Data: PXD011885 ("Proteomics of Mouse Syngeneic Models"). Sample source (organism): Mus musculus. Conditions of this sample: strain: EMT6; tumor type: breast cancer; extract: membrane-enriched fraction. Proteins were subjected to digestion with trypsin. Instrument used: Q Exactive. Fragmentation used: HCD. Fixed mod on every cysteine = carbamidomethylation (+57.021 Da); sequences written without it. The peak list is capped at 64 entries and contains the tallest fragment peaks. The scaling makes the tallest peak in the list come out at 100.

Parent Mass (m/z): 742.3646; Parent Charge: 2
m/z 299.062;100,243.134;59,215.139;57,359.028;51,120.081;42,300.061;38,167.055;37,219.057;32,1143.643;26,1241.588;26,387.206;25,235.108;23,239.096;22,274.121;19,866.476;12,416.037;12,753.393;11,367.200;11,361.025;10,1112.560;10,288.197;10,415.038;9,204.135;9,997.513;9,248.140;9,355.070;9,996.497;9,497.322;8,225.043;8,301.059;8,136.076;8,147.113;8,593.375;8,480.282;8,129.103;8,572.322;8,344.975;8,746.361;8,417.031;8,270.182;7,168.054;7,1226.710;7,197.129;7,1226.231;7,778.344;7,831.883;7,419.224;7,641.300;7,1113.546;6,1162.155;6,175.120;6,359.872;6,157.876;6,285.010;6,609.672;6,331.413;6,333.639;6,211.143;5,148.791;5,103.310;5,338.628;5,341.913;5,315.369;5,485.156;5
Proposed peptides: {"LEEDMLCLLYGK": 0.99}
Monoisotopic mass: 1482.7098 Da; Explained intensity: 29%; Bond coverage: 10 of 11; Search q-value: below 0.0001; From protein: Inositol 1,4,5-trisphosphate receptor-interacting protein (Itprip, Q3TNL8); Location: 261-272; Taxon: Mus musculus; Observed mass: 1482.715 Da; Order taken from the database: L1-E2
Peaks accounted for: y_1-18 (129.103); imm Y (136.076); y_1 (147.113); y_2 (204.135); a_2 (215.139); b_2 (243.134); y_3 (367.200); internal LCL (387.206); y_4 (480.282); y_5 (593.375); y_6 (753.393); y_7 (866.476); y_8 (997.513); y_9 (1112.560); y_10 (1241.588)